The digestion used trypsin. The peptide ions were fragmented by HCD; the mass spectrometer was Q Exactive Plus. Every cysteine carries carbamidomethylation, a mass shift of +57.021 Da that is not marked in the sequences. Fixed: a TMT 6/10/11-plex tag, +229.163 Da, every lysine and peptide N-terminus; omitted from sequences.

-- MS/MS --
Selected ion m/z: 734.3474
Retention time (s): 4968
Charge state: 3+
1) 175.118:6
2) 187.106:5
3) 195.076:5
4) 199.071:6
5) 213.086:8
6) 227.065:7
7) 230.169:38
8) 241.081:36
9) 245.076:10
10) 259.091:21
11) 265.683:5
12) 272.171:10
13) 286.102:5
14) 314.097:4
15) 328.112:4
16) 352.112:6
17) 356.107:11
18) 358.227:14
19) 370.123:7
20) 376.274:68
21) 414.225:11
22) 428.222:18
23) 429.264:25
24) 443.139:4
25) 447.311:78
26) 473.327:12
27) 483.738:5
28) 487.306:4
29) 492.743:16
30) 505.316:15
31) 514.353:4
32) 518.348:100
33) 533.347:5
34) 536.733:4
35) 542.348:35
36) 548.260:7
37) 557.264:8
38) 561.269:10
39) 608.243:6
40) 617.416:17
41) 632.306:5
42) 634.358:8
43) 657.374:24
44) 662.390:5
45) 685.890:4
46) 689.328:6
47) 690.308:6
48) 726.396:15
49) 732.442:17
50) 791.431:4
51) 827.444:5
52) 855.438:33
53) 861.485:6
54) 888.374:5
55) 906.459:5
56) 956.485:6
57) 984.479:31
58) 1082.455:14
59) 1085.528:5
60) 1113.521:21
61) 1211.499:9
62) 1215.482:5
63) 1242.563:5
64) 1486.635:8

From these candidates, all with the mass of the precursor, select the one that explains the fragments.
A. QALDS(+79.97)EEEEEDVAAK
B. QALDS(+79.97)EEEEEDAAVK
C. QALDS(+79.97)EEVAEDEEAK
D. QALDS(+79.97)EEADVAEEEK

The answer is A.

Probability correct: 0.99
Fragment matches: y3 518.35, y2 447.31, y1 376.27, cleaved tag 230.17, int. EE-H2O 241.08, b3 542.35, b6-H3PO4 855.44, b7-H3PO4 984.48, b2 429.26, b4 657.37, int. EE 259.09, b8-H3PO4 1113.52, y5 732.44, y4 617.42, b5-H3PO4 726.40, b7 1082.46, b1 358.23, int. ED 245.08, b8 1211.50, b11-H3PO4 1486.64, int. ED-H2O 227.07, y10(2+) 689.33, y6 861.49, b9-H3PO4 1242.56, a3 514.35